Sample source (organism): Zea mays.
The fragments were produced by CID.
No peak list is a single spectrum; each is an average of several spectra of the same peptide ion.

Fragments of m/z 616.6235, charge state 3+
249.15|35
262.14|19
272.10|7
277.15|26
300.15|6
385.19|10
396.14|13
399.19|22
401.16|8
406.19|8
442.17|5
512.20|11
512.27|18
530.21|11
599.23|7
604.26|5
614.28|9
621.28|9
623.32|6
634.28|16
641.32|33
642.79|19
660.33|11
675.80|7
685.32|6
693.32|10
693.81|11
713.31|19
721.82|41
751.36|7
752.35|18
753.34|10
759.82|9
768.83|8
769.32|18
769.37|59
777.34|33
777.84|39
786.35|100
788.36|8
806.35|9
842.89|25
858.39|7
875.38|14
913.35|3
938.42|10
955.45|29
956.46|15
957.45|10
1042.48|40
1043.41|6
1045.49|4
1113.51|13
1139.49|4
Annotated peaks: a2 249.15; y2 262.14; b2 277.15; int LEG 300.15; y6^2 385.19; y3 399.19; b3 406.19; y4 512.27; y10^2 614.28; b6 621.28; y5-18 623.32; y11-17^2 634.28; y5 641.32; y11^2 642.79; y12^2 693.32; y12^2 iso1 693.81; y13-17^2 713.31; y13^2 721.82; y6-18 751.36; y6-17 752.35; y6-17 iso1 753.34; y6 769.37; y14-18^2 777.34; y14-17^2 777.84; y14^2 786.35; b8 806.35; y15^2 842.89; b9-18 875.38; y7-17 938.42; y7 955.45; y7 iso1 956.46; y7 iso2 957.45; y8 1042.48; y9 1113.51
Proposed peptide: YLEGTGNASWQELHDK
Chance of being right: 0.99
Modifications: none
Formula: C81H118N22O28
Calculated mass: 1846.8486 Da
Bond coverage: 14 of 15
Residues whose order the peaks leave open: D15-K16